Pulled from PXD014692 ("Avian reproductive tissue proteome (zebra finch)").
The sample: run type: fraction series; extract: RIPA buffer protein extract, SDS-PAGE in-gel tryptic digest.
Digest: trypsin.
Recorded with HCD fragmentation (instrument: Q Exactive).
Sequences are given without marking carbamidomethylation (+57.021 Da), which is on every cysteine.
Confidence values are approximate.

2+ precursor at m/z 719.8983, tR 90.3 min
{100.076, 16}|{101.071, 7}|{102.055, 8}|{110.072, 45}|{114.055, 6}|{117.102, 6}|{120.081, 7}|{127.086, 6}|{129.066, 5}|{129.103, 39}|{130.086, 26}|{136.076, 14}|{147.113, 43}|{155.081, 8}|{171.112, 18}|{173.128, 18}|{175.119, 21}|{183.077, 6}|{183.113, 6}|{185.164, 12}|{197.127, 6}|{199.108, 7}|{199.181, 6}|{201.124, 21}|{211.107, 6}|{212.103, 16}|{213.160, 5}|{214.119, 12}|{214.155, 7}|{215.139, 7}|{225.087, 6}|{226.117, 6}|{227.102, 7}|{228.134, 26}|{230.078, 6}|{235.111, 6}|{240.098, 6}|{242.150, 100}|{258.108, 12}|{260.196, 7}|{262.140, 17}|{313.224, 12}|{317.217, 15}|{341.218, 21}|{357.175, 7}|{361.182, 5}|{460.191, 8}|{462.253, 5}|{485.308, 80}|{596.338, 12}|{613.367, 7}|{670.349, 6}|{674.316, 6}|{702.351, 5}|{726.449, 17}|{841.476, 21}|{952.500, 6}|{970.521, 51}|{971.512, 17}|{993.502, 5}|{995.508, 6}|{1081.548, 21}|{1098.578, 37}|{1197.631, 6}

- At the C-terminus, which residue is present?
  K = lysine.

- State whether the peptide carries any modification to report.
  No, none.

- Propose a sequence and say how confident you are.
  - AGIVQEDIQPAGLK (very high, 99%)

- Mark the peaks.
  101.071 a2; 102.055 E immonium; 129.066 b2; 129.103 y1-18; 130.086 y1-17; 147.113 y1; 171.112 int. GI; 185.164 int. IV-28; 213.160 int. IV; 214.155 a3; 226.117 int. QP; 228.134 int. VQ; 240.098 int. QE-18; 242.150 b3; 258.108 int. QE; 260.196 y2; 313.224 a4; 317.217 y3; 341.218 b4; 357.175 int. VQE; 485.308 y5; 596.338 y6-17; 613.367 y6; 726.449 y7; 841.476 y8; 970.521 y9; 1081.548 y10-17; 1098.578 y10

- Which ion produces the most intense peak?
  m/z 242.150 is labelled b3, which refers to the first 3 residues (AGI), charge 1+.

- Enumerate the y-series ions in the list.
  y1, y2, y3, y5, y6, y7, y8, y9 and y10.

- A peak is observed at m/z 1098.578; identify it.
  The annotation at m/z 1098.578 is y10, which stands for the last 10 residues (QEDIQPAGLK), charge 1+.